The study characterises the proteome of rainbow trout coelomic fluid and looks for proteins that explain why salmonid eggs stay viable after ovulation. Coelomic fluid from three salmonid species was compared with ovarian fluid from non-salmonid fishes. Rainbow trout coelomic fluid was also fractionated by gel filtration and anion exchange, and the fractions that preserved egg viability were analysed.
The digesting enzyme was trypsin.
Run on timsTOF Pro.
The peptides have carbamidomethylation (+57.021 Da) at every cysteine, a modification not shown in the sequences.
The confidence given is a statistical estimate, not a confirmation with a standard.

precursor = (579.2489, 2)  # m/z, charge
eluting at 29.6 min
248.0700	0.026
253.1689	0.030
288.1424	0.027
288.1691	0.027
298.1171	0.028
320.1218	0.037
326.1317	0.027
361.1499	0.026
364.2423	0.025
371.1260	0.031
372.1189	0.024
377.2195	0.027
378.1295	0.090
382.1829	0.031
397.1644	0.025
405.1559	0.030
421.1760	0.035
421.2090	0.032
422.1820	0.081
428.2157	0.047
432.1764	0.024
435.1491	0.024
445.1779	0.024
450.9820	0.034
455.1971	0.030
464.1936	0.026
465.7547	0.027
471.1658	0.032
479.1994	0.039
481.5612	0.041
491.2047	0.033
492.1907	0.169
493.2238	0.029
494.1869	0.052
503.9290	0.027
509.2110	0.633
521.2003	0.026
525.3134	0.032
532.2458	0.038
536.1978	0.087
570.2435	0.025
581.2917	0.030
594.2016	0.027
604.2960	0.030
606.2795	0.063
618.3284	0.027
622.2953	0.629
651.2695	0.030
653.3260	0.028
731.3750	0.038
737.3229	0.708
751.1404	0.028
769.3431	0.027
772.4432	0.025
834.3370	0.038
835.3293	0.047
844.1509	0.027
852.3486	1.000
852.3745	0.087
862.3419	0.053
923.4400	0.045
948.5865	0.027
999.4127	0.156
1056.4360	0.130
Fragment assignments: 248.0700: int SC, 320.1218: int GFD, 361.1499: int ISC, 378.1295: int FDD, 405.1559: y3-NH3, 421.1760: b4, 422.1820: y3, 435.1491: int GFDD, 491.2047: y4-H2O, 492.1907: y4-NH3, 509.2110: y4, 536.1978: b5, 570.2435: p-H2O²⁺, 622.2953: y5, 737.3229: y6, 834.3370: y7-H2O, 835.3293: y7-NH3, 852.3486: y7, 999.4127: y8, 1056.4360: y9
Top candidate: TGFDDISCSR
Certainty: very strong
Modifications: only the fixed ones
Formula: C46H72N14O19S
Calculated monoisotopic mass: 1156.4819 Da
Precursor error: +1.2 ppm
Bonds covered: 7 of 9
Protein match: C-type lectin domain-containing protein (GSONMT00064360001, A0A060W1N4)
Protein positions: 148-157
Stretches of unproven order: C8-R10